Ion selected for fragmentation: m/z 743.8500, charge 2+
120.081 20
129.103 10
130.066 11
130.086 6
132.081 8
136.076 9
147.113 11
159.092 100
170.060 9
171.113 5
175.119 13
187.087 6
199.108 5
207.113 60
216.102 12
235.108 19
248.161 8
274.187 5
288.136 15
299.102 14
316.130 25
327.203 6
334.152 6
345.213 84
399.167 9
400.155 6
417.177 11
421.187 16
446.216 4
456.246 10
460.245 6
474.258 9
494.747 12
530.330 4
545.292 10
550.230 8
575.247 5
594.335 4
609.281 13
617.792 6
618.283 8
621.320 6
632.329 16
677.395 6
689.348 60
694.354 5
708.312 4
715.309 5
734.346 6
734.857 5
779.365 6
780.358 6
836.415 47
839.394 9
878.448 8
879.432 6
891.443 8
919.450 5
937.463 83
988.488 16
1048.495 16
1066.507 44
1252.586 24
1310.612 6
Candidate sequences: {"SFWETFGSAEPTK": "near certain"}
Modifications: none | Mass error: +5.3 ppm | Backbone bonds with an ion: 11 of 12 | Protein match: ADP-ribosylation factor GTPase-activating protein 1 (ARFGAP1, Q8N6T3) | Position in protein: 327-339 | Measured neutral mass: 1485.685 Da
Marked peaks: imm. F (120.081) | y1-H2O (129.103) | y1-NH3 (130.086) | y1 (147.113) | imm. W (159.092) | PT-CO internal (171.113) | PT internal (199.108) | a2 (207.113) | b2 (235.108) | y2 (248.161) | WE-CO internal (288.136) | WE internal (316.130) | y3-H2O (327.203) | FW internal (334.152) | y3 (345.213) | WET-H2O internal (399.167) | WET internal (417.177) | b3 (421.187) | y4-H2O (456.246) | y4 (474.258) | y5 (545.292) | b4 (550.230) | y11-H2O^2 (617.792) | y11-NH3^2 (618.283) | y6 (632.329) | y7 (689.348) | y8 (836.415) | y9-H2O (919.450) | y9 (937.463) | y10-H2O (1048.495) | y10 (1066.507) | y11 (1252.586)

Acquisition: Sample origin: Homo sapiens. Precursor fragmentation: HCD.